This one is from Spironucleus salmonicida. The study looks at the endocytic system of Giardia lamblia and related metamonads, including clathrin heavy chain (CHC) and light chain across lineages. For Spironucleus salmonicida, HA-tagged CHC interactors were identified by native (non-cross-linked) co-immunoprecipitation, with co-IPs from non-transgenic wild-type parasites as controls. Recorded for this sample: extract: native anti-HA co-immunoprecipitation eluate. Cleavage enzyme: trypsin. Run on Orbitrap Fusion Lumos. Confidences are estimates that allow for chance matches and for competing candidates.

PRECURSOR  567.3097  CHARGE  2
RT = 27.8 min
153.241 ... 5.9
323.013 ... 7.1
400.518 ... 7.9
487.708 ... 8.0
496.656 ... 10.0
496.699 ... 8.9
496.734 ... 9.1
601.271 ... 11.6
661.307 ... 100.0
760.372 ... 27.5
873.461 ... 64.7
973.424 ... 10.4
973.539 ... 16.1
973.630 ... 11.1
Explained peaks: y6 = 661.31; y7 = 760.37; y8 = 873.46
Interpretation: FIIVPGSMNR
Confidence in the match: 0.90
PTMs: none
Elemental formula: C51H84N14O13S
Monoisotopic mass: 1132.6063 Da
Mass error: -1.3 ppm
Source protein: Protein kinase domain-containing protein (SS50377_18364, V6LC62)
Order taken from the database: F1-I2, P5-R10